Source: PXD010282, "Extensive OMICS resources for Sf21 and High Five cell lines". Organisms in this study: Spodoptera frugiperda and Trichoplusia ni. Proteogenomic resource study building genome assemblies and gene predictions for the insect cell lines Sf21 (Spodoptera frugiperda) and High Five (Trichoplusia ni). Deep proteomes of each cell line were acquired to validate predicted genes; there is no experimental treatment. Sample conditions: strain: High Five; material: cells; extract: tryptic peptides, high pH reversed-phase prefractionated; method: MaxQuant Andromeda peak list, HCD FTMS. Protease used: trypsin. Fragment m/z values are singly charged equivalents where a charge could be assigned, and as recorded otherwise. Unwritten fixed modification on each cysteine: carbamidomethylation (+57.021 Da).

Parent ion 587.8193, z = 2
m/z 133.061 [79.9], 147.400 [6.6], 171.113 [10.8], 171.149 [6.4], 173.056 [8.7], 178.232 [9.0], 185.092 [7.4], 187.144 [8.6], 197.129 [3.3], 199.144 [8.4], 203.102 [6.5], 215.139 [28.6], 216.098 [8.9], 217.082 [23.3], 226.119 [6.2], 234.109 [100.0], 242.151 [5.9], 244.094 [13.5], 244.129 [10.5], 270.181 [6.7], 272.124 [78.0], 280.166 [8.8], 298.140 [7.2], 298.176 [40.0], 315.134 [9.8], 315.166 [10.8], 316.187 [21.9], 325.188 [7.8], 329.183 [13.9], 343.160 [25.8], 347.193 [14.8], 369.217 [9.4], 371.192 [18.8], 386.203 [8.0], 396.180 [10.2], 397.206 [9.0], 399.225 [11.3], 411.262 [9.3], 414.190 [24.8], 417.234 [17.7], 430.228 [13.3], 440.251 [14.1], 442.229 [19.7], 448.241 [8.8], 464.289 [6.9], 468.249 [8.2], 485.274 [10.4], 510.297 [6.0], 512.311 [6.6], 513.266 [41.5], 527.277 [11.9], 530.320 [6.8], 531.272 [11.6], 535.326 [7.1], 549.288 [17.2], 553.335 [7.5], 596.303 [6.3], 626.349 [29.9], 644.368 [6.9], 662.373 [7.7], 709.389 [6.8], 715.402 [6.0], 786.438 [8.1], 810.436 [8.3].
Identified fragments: 133.061 -> y_1; 234.109 -> y_2; 347.193 -> y_3; 448.241 -> y_4; 549.288 -> y_5; 662.373 -> y_6; 173.056 -> b_2; 272.124 -> b_3; 371.192 -> b_4; 442.229 -> b_5; 513.266 -> b_6; 626.349 -> b_7; 216.098 -> y_2-18; 217.082 -> y_2-17; 329.183 -> y_3-18; 430.228 -> y_4-18; 531.272 -> y_5-18; 644.368 -> y_6-18; 715.402 -> y_7-18; 786.438 -> y_8-18; 709.389 -> b_8-18; 810.436 -> b_9-18; 244.129 -> a_3; 485.274 -> a_6; 171.113 -> int(VA); 171.149 -> int(VV-28); 185.092 -> int(TT-18); 187.144 -> int(LT-28); 197.129 -> int(LT-18); 199.144 -> int(VV); 203.102 -> int(TT); 215.139 -> int(LT); 242.151 -> int(VAA); 270.181 -> int(VVA); 298.176 -> int(LTT-18); 316.187 -> int(LTT); 417.234 -> int(TTLT)
Proposed peptide: GDVVAALTTLTN
Est. probability: 99%
Chemical formula: C50H87N13O19 | Mass error: -0.1 ppm | Matched intensity: 73% | Species: Trichoplusia ni | Neutral mass: 1173.624 Da